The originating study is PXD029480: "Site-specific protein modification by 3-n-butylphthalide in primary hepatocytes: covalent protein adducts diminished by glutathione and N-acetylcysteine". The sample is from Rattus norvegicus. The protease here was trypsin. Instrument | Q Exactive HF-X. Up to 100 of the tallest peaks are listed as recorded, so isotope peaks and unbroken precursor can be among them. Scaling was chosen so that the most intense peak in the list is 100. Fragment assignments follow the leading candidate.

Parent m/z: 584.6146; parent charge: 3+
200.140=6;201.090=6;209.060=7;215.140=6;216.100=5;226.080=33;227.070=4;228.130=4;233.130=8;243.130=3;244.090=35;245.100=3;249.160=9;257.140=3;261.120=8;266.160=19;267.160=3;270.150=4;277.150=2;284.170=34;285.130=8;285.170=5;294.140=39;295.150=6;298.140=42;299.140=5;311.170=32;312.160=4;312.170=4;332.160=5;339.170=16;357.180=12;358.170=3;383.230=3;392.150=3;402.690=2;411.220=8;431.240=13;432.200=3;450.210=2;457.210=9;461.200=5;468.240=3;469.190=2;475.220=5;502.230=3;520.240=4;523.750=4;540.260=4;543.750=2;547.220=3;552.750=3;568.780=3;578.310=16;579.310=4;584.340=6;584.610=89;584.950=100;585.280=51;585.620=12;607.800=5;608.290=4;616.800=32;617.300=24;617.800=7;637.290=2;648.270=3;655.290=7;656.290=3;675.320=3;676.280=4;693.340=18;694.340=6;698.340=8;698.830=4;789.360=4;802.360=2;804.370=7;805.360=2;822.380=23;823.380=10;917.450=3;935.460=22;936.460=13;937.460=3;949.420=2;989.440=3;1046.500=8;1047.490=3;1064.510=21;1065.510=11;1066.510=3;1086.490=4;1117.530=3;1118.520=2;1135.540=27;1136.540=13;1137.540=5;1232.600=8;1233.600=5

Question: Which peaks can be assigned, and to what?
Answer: 284.170 (y2+) | 431.240 (y3+) | 578.310 (y4+) | 693.340 (y5+) | 822.380 (y6+) | 935.460 (y7+) | 468.240 (y7++) | 1064.510 (y8+) | 1135.540 (y9+) | 1232.600 (y10+) | 616.800 (y10++) | 698.340 (y11++) | 244.090 (b2+) | 357.180 (b3+) | 520.240 (b4+) | 266.160 (y2-H2O+) | 675.320 (y5-H2O+) | 804.370 (y6-H2O+) | 805.360 (y6-NH3+) | 402.690 (y6-H2O++) | 917.450 (y7-H2O+) | 1046.500 (y8-H2O+) | 1047.490 (y8-NH3+) | 523.750 (y8-H2O++) | 1117.530 (y9-H2O+) | 607.800 (y10-H2O++) | 608.290 (y10-NH3++) | 226.080 (b2-H2O+) | 227.070 (b2-NH3+) | 339.170 (b3-H2O+) | 502.230 (b4-H2O+) | 216.100 (a2+) | 298.140 (internal-PAE) | 332.160 (internal-YPA) | 432.200 (internal-FFH) | 461.200 (internal-YPAE) | 655.290 (internal-PAELED) | 299.140 (internal-PAE isotope) | 579.310 (y4+ isotope) | 617.300 (y10++ isotope) | 617.800 (y10++ 2nd isotope) | 656.290 (internal-PAELED isotope) | 694.340 (y5+ isotope) | 823.380 (y6+ isotope) | 936.460 (y7+ isotope) | 937.460 (y7+ 2nd isotope) | 1065.510 (y8+ isotope) | 1066.510 (y8+ 2nd isotope) | 1136.540 (y9+ isotope) | 1137.540 (y9+ 2nd isotope) | 1233.600 (y10+ isotope)

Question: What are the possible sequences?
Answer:
* ENIYPAELEDFFHK, near certain

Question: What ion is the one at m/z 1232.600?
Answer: Identity of m/z 1232.600: y10+ - the last 10 residues (PAELEDFFHK), charge 1+.

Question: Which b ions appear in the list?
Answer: b2, b3 and b4.

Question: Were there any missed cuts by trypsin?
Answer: Zero missed sites.

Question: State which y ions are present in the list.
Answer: y2, y3, y4, y5, y6, y7, y8, y9, y10 and y11.